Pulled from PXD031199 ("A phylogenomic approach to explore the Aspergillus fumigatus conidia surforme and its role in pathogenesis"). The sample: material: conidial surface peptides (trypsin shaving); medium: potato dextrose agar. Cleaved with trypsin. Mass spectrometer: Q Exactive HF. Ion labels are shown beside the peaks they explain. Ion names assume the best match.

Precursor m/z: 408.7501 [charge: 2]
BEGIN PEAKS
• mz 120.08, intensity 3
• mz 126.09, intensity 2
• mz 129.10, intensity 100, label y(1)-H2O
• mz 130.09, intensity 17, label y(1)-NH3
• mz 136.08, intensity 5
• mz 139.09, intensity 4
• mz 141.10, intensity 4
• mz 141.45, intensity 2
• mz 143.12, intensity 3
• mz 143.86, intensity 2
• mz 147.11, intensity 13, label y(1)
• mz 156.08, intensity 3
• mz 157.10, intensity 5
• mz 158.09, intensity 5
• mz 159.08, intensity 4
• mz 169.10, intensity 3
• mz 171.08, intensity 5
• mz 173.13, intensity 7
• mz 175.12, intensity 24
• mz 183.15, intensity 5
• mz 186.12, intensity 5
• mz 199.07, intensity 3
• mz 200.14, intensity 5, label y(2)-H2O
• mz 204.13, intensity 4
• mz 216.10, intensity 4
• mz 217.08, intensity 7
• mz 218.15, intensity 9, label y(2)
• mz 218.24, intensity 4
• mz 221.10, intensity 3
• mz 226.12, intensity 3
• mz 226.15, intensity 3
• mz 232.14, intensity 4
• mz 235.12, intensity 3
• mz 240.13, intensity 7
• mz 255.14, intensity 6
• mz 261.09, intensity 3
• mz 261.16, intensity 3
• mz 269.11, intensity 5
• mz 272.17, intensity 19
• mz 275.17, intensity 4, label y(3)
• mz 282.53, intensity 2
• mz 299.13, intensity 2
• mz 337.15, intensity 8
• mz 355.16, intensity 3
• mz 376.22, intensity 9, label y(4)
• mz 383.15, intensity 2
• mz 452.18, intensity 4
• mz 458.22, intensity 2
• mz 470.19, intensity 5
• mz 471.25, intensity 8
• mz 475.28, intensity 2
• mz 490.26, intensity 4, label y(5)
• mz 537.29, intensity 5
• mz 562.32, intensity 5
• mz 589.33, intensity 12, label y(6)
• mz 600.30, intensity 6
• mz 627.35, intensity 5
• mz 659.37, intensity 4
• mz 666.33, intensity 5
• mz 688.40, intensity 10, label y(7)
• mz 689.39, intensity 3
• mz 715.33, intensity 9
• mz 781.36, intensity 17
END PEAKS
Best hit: KVVNTGAK, 99%
Elemental formula: C35H65N11O11; Calculated mass: 815.4865 Da; Error: -1.0 ppm; Explained intensity: 41%; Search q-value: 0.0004; Precursor neutral mass: 815.486 Da